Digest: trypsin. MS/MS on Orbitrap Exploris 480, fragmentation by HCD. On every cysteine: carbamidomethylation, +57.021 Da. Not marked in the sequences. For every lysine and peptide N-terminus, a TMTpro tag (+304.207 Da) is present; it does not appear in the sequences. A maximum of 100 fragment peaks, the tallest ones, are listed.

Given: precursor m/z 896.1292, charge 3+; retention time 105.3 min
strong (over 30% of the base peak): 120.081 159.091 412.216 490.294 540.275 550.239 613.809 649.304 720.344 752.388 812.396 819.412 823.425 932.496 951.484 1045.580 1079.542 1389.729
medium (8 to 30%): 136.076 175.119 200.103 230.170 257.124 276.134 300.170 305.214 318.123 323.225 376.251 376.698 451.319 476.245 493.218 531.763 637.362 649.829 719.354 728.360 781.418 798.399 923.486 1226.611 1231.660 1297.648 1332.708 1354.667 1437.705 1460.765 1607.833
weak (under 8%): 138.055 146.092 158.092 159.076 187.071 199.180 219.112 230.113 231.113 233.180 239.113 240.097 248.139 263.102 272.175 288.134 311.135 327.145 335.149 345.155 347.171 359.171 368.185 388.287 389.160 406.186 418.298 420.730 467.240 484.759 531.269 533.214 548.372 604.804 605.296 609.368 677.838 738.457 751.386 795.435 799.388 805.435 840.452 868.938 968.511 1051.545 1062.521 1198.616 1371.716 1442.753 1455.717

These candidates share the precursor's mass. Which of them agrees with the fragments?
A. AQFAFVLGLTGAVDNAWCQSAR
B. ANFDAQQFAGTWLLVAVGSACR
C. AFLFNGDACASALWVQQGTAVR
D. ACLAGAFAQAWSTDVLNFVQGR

Pick B, ANFDAQQFAGTWLLVAVGSACR. In terms of matched b and y ions, the counts are 2 for A, 26 for B, 2 for C and 2 for D.

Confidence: 0.99
Ions assigned: imm F (120.081); y1-NH3 (158.092); int(GT) (159.076); imm W (159.091); y1 (175.119); int(DA) (187.071); int(AQ) (200.103); int(FA) (219.112); int(AGT) (230.113); int(QF-CO) (248.139); int(QQ) (257.124); int(FD) (263.102); int(WL-CO) (272.175); int(QF) (276.134); int(TW) (288.134); int(WL) (300.170); whole tag (305.214); y2-NH3 (318.123); int(GTW-H2O) (327.145); y2 (335.149); int(GTW) (345.155); int(QFA) (347.171); b1 (376.251); y3-NH3 (389.160); y3 (406.186); b2 (490.294); y4 (493.218); y5-NH3 (533.214); y5 (550.239); a3 (609.368); b3 (637.362); y6 (649.304); y7 (720.344); b4 (752.388); a5 (795.435); y8 (819.412); b5 (823.425); a6 (923.486); y9 (932.496); b6 (951.484); y10 (1045.580); a7 (1051.545); b7-NH3 (1062.521); b7 (1079.542); a8 (1198.616); b8 (1226.611); y11 (1231.660); b9 (1297.648); y12 (1332.708); b10 (1354.667); y13-H2O (1371.716); y13 (1389.729); b11-H2O (1437.705); y14-H2O (1442.753); b11 (1455.717); y14 (1460.765); y15 (1607.833)